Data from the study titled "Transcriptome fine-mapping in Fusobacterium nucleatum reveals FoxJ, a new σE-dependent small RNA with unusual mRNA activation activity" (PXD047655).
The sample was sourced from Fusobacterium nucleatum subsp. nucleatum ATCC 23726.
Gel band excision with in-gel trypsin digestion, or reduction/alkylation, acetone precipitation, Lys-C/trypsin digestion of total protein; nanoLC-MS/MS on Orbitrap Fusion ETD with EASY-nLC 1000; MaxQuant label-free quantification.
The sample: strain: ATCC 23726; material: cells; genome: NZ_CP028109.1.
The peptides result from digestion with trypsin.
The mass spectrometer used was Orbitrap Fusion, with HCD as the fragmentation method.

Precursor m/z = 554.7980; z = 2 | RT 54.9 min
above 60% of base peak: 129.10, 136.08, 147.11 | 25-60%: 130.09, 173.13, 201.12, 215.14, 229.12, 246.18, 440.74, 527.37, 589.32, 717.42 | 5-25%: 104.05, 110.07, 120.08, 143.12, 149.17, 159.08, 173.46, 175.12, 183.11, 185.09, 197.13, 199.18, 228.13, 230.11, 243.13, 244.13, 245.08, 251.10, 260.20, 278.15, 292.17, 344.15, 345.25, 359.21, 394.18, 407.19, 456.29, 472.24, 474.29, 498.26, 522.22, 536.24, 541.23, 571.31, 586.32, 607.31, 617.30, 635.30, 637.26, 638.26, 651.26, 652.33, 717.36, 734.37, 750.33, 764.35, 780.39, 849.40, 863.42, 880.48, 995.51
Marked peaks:
y1-H2O 129.10
y1-NH3 130.09
Imm-Y 136.08
y1 147.11
a2 201.12
b2 229.12
int. KD 244.13
int. DE 245.08
y2 246.18
int. YK 292.17
int. DEV 344.15
y3 345.25
y6^2 359.21
int. DYK 407.19
y7^2 440.74
int. KDEV 472.24
y4 474.29
y8^2 498.26
int. DYKD 522.22
int. YKDE 536.24
y5-H2O 571.31
y5 589.32
a5 607.31
b5-H2O 617.30
b5 635.30
y6 717.42
b6 764.35
b7 863.42
y7 880.48
y8 995.51
Best hit: LDYKDEVVK
Match probability: 99%
Precursor neutral mass: 1107.581 Da
Peptide ends: one end was not made by the enzyme